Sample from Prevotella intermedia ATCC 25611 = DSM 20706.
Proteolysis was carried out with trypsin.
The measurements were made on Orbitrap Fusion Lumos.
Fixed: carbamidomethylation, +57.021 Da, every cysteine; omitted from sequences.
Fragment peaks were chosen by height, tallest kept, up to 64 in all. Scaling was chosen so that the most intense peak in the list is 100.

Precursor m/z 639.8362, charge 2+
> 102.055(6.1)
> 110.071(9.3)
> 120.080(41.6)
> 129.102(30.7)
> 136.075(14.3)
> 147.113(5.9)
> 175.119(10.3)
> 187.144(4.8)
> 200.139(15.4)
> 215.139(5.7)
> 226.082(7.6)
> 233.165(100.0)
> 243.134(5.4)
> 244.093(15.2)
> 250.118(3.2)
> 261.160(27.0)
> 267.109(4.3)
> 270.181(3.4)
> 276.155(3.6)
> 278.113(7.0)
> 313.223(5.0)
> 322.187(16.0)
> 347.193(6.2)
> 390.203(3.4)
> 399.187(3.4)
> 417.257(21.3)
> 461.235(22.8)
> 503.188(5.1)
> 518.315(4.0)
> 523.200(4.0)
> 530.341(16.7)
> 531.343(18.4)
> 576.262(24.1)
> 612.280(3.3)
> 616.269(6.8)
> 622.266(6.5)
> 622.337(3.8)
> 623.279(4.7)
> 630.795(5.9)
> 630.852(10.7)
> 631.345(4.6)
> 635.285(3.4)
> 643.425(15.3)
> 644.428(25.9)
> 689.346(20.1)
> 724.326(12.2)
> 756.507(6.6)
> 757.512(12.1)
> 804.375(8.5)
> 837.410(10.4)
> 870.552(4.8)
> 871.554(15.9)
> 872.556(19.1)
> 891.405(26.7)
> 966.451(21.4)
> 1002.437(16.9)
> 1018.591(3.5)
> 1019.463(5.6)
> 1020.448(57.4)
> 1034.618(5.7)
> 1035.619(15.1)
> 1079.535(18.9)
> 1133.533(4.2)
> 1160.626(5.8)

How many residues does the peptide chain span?
11 residues in total.

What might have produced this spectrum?
  AKIEITGEDFR | almost certain

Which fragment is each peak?
175.119,y1
322.187,y2
623.279,y5
724.326,y6
837.410,y7
966.451,y8
1079.535,y9
200.139,b2
313.223,b3
102.055,Imm-E
120.080,Imm-F
Looks chimeric with: FIESDLNNAEK, charge 2, m/z 640.31; its peaks: y1 147.113, b2 261.160, y2 276.155, y3 347.193, b3 390.203, y4 461.235, y9 1019.463